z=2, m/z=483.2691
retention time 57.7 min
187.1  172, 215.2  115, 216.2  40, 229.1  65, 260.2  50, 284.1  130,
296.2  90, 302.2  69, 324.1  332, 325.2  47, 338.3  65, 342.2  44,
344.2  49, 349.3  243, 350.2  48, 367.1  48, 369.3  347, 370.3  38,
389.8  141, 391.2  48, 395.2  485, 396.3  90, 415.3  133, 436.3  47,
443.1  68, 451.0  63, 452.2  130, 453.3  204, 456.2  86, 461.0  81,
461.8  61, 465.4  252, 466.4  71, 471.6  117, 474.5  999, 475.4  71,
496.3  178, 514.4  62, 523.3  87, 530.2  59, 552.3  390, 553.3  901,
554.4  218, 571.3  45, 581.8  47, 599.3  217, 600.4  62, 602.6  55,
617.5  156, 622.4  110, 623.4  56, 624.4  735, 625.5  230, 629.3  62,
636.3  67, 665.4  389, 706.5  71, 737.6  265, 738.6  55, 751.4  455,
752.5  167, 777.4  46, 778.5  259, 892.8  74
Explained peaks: 349.3 y3; 496.3 y4; 553.3 y5; 624.4 y6; 737.6 y7; 369.3 y7^2; 229.1 b2; 342.2 b3; 617.5 b6; 452.2 b5-18; 474.5 precursor-18^2; 350.2 y3+i; 554.4 y5+i; 625.5 y6+i; 738.6 y7+i
Possible sequences:
#1 EVIAGFTTK (99%)
Calculated mass: 964.5229 Da
Precursor mass error: +0.7 ppm
Explained intensity: 43%
Bond coverage: 5 of 8
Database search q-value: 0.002
Protein match: Purine nucleoside phosphorylase YlmD (ylmD, O31726)
Taxon: Bacillus subtilis
Precursor neutral mass: 964.524 Da
Order not fixed by the main ion series: E1-V2, T7-K9

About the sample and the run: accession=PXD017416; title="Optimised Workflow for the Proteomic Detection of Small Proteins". The sample originates from Bacillus subtilis subsp. subtilis str. 168. Recorded for this sample: strain: 168 trp+; material: cells; extract: trypsin digest; method: LTQ Orbitrap Elite, CID. Proteolytic enzyme: trypsin. The fragmentation method was CID. Fragment tolerance: 0.5 m/z.